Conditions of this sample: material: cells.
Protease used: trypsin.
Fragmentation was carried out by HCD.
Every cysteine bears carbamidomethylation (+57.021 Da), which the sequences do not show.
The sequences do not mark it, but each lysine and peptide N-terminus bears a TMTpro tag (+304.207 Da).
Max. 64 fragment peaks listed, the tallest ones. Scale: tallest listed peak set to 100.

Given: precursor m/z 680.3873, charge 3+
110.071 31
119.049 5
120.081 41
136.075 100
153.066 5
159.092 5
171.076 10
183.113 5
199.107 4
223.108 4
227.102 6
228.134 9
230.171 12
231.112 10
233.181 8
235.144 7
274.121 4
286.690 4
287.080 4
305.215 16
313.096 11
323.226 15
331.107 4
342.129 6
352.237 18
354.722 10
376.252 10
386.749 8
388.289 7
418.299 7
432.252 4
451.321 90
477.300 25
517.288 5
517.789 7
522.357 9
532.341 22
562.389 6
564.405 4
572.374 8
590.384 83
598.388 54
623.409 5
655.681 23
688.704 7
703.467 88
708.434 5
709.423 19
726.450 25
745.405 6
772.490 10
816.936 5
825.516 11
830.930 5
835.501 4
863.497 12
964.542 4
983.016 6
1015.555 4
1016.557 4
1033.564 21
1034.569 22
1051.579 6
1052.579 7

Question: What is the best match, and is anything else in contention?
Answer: ATILCTSYVQFK
Confidence: 99%
Not ruled out: none found

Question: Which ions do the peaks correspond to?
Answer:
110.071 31 none
119.049 5 none
120.081 41 imm. F
136.075 100 imm. Y
153.066 5 none
159.092 5 none
171.076 10 none
183.113 5 none
199.107 4 none
223.108 4 none
227.102 6 none
228.134 9 int VQ
230.171 12 none
231.112 10 none
233.181 8 none
235.144 7 none
274.121 4 int LC
286.690 4 none
287.080 4 none
305.215 16 tag ion
313.096 11 none
323.226 15 none
331.107 4 none
342.129 6 none
352.237 18 none
354.722 10 none
376.252 10 b1
386.749 8 none
388.289 7 none
418.299 7 none
432.252 4 none
451.321 90 y1
477.300 25 b2
517.288 5 none
517.789 7 none
522.357 9 none
532.341 22 none
562.389 6 a3
564.405 4 none
572.374 8 b3-H2O
590.384 83 b3
598.388 54 y2
623.409 5 none
655.681 23 none
688.704 7 none
703.467 88 b4
708.434 5 y3-H2O
709.423 19 y3-NH3
726.450 25 y3
745.405 6 none
772.490 10 none
816.936 5 none
825.516 11 y4
830.930 5 none
835.501 4 a5
863.497 12 b5
964.542 4 b6
983.016 6 none
1015.555 4 none
1016.557 4 none
1033.564 21 b7-H2O
1034.569 22 b7-H2O 13C
1051.579 6 b7
1052.579 7 b7 13C

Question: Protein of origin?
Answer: Replication protein A 14 kDa subunit (RPA3, P35244), residues 77 to 88.